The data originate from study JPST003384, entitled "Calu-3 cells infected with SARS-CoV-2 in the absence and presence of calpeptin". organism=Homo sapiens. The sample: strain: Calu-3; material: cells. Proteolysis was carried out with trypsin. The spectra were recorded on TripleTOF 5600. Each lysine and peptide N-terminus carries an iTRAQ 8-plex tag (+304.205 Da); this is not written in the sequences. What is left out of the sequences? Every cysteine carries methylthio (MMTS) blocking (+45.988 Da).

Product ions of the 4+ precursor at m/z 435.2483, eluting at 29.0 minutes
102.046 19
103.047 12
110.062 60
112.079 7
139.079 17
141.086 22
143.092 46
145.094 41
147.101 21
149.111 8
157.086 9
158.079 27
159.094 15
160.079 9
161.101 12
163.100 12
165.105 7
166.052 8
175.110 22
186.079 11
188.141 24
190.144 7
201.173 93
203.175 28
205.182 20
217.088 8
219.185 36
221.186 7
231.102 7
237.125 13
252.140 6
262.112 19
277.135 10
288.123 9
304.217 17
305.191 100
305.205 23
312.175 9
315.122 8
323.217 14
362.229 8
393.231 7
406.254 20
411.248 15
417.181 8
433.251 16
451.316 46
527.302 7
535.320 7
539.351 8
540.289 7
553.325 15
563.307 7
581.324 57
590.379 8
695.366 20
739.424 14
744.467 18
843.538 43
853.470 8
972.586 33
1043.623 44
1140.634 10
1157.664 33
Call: EFNAEVHRK, probability 0.90
Modifications: only the fixed ones | Monoisotopic mass: 1736.9783 Da | Precursor error: -8.2 ppm | Bond coverage: 7 of 8 | Protein: Large ribosomal subunit protein uL18 (RPL5, P46777) | Species: Homo sapiens | Neutral mass: 1736.964 Da | Order not shown by the fragments: E1-F2
Fragment annotation:
ion	m/z
y2++	304.217
a1	406.254
y1	451.316
a2	553.325
b2-H2O	563.307
b2	581.324
b3	695.366
y3	744.467
y4	843.538
y5	972.586
y6	1043.623
y7-NH3	1140.634
y7	1157.664